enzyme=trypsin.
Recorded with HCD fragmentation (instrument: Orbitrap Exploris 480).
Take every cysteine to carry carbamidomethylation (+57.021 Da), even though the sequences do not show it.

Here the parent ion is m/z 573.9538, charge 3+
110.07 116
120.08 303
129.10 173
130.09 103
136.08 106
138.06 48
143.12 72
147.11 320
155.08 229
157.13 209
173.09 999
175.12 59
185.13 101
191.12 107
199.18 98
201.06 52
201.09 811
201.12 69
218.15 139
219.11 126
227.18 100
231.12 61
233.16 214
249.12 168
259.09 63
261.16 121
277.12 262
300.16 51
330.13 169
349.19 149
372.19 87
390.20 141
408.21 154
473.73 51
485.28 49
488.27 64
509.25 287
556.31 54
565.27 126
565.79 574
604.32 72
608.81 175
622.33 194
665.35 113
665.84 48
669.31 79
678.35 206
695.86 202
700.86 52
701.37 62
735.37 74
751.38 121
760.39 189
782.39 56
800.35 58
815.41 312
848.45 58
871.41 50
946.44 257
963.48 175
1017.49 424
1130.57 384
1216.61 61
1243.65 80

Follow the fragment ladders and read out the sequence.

The uncharged mass of the precursor at m/z 573.9538 (3+) is 1718.840 Da.

y ladder, read from the C-terminal end, beginning with water plus a proton (19.018):
y1 147.11: +128.09 = K
y2 218.15: +71.04 = A
y3 349.19: +131.04 = M
y5 565.27: +216.08 = a gap that could be D + T, or E + S
y6 678.35: +113.08 = L/I
y7 815.41: +137.06 = H
y8 946.44: +131.03 = M
y9 1017.49: +71.05 = A
y10 1130.57: +113.08 = L/I
y11 1243.65: +113.08 = L/I
Delta mass, final y ion to intact peptide (MH+): 476.20 = an unresolved gap

b series from the N-terminal end, starting value H+ (1.007):
b2 201.09: +200.08 = a gap that could be A + E
b3 330.13: +129.04 = E

b 330.13 plus y 1243.65 differs from the neutral mass plus two protons by 147.07 = F

So far the sequence reads <gap 200.08>EFLLAMHL<gap 216.08>MAK, with masses in place of the unread parts. Any L could be I.

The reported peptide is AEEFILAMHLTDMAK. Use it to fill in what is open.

200.08 Da is AE, whose residues add up to 200.080.
216.08 Da is TD, whose residues add up to 216.075.
Whole peptide: calculated 1718.837 Da, measured 1718.840.

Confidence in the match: 99%
Marked peaks:
a2 173.09
b2 201.09
y10++ 565.79
y9 1017.49
y10 1130.57
y1 147.11
y7 815.41
Imm-F 120.08
y9++ 509.25
int EF 277.12
y8 946.44
int FI-CO 233.16
int LA-CO 157.13
y6 678.35
y12++ 695.86
y11++ 622.33
y13++ 760.39
y1-H2O 129.10
b3 330.13
int EF-CO 249.12
y7++ 408.21
y3 349.19
int EFI 390.20
y2 218.15
y5 565.27
y13-H2O++ 751.38
int FI 261.16
Imm-H 110.07
y1-NH3 130.09
int LA 185.13
int IL 227.18
int IL-CO 199.18
int EFI-H2O 372.19
y11 1243.65
y2-NH3 201.12
int EE 259.09
y8++ 473.73